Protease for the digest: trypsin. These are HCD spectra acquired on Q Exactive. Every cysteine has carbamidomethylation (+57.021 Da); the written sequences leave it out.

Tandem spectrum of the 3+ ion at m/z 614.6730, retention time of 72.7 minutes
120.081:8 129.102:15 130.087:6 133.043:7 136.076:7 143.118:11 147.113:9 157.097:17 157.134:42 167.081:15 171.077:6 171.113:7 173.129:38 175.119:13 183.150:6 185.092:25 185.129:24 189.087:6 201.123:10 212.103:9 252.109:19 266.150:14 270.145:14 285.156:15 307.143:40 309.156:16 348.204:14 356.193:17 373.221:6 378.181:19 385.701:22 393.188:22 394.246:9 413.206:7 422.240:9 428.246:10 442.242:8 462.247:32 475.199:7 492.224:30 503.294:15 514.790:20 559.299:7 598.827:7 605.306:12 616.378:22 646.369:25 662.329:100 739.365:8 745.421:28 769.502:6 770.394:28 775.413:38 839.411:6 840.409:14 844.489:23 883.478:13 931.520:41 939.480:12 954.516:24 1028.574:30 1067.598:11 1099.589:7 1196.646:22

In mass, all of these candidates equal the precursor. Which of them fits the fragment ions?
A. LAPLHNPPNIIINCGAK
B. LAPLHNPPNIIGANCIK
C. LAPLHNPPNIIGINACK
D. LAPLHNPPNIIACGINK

LAPLHNPPNIIGINACK, labeled C. Tally of matched b and y ions: 10 for A, 11 for B, 14 for C and 10 for D.

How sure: 99%
What each peak is:
y(6)+ 662.329
a(2)+ 157.134
y(2)+ 307.143
y(7)+ 775.413
int PLHN 462.247
y(4)+ 492.224
b(6)+ 646.369
b(9)+ 954.516
b(2)+ 185.129
y(11)+ 1196.646
y(3)+ 378.181
int GINA 356.193
int NPP 309.156
y(1)-H2O+ 129.102
int GIN 285.156
int PLH 348.204
y(5)+ 605.306
b(10)+ 1067.598
y(1)+ 147.113
int PPNI 422.240
int PLHNP 559.299
y(4)-NH3+ 475.199
imm(C(cam)) 133.043
y(10)+ 1099.589
y(11)++ 598.827
y(1)-NH3+ 130.087